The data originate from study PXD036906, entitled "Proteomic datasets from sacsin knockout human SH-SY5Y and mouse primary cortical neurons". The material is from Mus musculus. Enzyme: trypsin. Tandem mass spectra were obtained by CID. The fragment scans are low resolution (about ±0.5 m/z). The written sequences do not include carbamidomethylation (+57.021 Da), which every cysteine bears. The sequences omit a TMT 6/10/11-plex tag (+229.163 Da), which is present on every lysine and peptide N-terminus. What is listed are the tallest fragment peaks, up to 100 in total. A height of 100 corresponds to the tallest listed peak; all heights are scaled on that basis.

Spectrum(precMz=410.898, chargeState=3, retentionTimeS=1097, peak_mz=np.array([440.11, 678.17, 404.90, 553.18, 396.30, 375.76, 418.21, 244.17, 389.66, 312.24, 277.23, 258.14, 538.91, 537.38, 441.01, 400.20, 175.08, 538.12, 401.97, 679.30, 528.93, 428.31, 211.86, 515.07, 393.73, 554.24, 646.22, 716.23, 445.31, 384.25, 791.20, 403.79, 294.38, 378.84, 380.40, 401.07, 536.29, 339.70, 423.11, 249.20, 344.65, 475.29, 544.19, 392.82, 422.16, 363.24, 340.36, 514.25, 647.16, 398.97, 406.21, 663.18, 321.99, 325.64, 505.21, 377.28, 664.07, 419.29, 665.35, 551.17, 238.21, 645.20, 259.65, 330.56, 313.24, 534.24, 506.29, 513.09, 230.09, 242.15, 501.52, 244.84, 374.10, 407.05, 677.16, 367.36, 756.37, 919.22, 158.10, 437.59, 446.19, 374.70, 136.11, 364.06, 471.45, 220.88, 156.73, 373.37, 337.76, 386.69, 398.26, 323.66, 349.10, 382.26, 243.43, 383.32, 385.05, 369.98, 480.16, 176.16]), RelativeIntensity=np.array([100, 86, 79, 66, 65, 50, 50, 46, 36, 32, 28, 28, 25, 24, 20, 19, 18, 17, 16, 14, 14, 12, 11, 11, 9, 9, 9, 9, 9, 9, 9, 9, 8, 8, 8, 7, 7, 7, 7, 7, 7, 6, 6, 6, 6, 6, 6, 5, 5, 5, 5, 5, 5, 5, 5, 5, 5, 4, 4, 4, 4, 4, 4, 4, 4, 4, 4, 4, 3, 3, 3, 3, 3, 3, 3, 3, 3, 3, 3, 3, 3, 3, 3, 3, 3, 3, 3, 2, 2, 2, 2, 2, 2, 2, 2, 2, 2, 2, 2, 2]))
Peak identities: y1+ at 175.08, y2+ at 312.24, y3+ at 440.11, y4+ at 553.18, y4++ at 277.23, y5+ at 716.23, b2+ at 418.21, b3+ at 515.07, b3++ at 258.14, b4+ at 678.17, b5+ at 791.20, b5++ at 396.30, b7++ at 528.93, b2-H2O+ at 400.20, precursor-H2O+++ at 404.90, imm Y at 136.11, b2-H2O+ isotope at 401.07, b2+ isotope at 419.29, y3+ isotope at 441.01, y4+ isotope at 554.24, b4+ isotope at 679.30
Leading candidate: STPYLQHR
Estimated confidence: 0.99
Modifications: only the fixed ones; Formula: C52[13C]4H88N15[15N]O15; Monoisotopic mass: 1229.6720 Da; Bond coverage: 6 of 7; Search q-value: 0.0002; Protein: NCK-interacting protein with SH3 domain (Nckipsd, Q9ESJ4); Protein positions: 662-669; Species: Mus musculus; Observed mass: 1229.672 Da; Residues whose order the peaks leave open: S1-T2